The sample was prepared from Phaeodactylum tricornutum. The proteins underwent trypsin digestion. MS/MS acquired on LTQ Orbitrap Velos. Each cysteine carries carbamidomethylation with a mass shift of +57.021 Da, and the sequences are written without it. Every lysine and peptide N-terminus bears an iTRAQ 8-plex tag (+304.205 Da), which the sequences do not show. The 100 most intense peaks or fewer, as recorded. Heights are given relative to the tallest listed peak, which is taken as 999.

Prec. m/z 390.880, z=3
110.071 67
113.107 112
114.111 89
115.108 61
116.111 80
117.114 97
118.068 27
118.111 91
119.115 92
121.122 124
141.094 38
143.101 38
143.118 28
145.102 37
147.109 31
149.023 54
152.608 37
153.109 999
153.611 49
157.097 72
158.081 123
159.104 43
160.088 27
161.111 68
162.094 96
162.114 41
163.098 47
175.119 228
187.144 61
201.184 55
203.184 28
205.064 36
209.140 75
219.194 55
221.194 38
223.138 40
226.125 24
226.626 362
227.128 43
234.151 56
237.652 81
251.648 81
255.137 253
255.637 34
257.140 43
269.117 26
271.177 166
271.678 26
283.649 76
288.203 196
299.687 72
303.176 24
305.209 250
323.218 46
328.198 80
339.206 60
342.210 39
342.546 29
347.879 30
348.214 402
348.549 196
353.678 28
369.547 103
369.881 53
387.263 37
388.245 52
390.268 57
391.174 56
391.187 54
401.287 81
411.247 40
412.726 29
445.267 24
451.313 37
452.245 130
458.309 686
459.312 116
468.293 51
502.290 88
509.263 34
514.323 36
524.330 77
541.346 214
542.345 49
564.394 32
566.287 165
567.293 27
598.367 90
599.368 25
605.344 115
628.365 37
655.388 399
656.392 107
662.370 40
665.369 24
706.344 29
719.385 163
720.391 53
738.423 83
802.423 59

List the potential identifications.
M[Oxidation]GGM[Oxidation]GLIR
Estimated probability: 0.99

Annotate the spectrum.
tag reporter 113.11
tag reporter 114.11
tag reporter 115.11
tag reporter 116.11
tag reporter 117.11
tag reporter 118.11
tag reporter 119.12
tag reporter 121.12
y1 175.12
y2-NH3 271.18
y2 288.20
y5^2 303.18
prec-CH4SO^3 369.55
prec-CH4SO^3+i 369.88
y3 401.29
b1 452.25
y4 458.31
y4+i 459.31
b3-CH4SO 502.29
b2 509.26
y5-CH4SO 541.35
y5-CH4SO+i 542.35
b3 566.29
b3+i 567.29
y6-CH4SO 598.37
y6-CH4SO+i 599.37
y5 605.34
y7-CH4SO 655.39
y7-CH4SO+i 656.39
y6 662.37
y7 719.39
y7+i 720.39

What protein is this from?
40S ribosomal protein S29 (PTTT1_LOCUS7787, A0A8J9SFN8), residues 31 to 38.

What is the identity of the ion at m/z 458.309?
The identity of the m/z 458.309 peak is y4: the last 4 residues (GLIR), charge 1+.

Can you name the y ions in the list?
y1, y2, y3, y4, y5, y6 and y7.